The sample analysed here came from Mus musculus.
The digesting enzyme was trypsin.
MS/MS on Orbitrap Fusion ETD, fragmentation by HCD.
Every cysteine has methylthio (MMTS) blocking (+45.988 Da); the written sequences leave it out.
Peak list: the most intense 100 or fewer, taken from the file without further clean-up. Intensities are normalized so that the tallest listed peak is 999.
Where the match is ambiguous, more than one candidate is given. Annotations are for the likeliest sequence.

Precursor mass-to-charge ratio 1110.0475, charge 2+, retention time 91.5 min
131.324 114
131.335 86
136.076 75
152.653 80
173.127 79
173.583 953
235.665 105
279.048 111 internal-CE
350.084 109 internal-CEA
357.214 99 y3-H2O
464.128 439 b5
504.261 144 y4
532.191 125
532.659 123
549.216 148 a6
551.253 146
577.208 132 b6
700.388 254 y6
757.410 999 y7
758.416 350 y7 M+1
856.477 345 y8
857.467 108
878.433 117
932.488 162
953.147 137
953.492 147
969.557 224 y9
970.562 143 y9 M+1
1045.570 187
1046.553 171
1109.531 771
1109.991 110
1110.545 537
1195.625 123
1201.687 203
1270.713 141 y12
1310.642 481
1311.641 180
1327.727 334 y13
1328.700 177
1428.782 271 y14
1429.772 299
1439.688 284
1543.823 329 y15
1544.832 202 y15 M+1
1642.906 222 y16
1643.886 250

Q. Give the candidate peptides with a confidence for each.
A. GGCEAIVDTGTSLLVGPVEEVK
P(correct): 99%

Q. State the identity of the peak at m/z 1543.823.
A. That peak, m/z 1543.823, is y15: the last 15 residues (DTGTSLLVGPVEEVK), charge 1+.